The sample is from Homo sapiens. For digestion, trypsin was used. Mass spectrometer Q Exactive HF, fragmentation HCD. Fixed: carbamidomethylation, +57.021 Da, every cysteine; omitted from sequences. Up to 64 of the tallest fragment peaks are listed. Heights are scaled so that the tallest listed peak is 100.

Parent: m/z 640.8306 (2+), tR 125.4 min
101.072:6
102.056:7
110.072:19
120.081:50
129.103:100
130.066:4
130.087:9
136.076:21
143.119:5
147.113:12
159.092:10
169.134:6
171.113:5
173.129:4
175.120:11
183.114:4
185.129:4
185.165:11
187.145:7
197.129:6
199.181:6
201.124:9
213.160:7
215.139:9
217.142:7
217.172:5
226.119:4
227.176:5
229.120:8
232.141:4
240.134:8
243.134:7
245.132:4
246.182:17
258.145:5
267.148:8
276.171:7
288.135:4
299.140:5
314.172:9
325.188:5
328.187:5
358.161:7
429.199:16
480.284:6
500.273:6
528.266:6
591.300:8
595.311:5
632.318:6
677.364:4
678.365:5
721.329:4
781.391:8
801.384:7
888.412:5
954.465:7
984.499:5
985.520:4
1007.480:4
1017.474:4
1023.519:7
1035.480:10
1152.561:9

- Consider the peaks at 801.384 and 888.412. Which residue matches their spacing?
  With a residue mass of 87.032, serine (S) matches the gap of 87.028.

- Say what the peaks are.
  102.056  imm E
120.081  imm F
159.092  imm W
240.134  b(2)-H2O
246.182  y(2)
258.145  b(2)
480.284  y(4)
500.273  b(4)
595.311  y(5)
632.318  parent-NH3++
781.391  y(6)
801.384  b(6)
888.412  b(7)
1007.480  a(8)
1017.474  b(8)-H2O
1023.519  y(8)
1035.480  b(8)
1152.561  y(9)

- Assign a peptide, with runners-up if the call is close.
  1. KEEIWDSFKV: almost certain, 99%